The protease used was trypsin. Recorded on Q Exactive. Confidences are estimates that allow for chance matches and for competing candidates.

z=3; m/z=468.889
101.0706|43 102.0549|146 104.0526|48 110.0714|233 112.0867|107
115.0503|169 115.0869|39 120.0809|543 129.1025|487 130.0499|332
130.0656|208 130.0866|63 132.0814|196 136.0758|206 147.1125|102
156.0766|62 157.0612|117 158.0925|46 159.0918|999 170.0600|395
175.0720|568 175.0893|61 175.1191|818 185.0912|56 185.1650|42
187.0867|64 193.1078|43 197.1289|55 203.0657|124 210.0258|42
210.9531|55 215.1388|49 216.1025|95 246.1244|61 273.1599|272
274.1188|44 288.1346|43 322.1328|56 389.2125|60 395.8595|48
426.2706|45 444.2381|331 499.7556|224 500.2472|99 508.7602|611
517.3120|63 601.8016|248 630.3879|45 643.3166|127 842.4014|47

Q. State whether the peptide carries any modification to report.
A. None to report.

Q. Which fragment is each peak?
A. 175.1191 -> y1 +R; 389.2125 -> y3 +VD; 273.1599 -> y4^2 +R; 444.2381 -> y7^2 +NLD; 508.7602 -> y8^2 +E; 601.8016 -> y9^2 +W; 203.0657 -> b2 +DS; 158.0925 -> y1-17; 643.3166 -> y5-17; 499.7556 -> y8-18^2; 500.2472 -> y8-17^2; 175.0720 -> a2; 246.1244 -> SW-28 internal; 274.1188 -> SW internal; 102.0549 -> imm. E; 112.0867 -> imm. R-17; 159.0918 -> imm. W

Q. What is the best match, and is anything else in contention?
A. DSWENLDRVDR
Posterior probability: 0.99

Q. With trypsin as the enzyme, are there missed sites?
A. Missed cleavages: 1; C-terminal to R8.

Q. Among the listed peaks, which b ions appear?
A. b2.

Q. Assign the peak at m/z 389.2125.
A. m/z 389.2125 is labelled y3, which refers to the last 3 residues (VDR), charge 1+.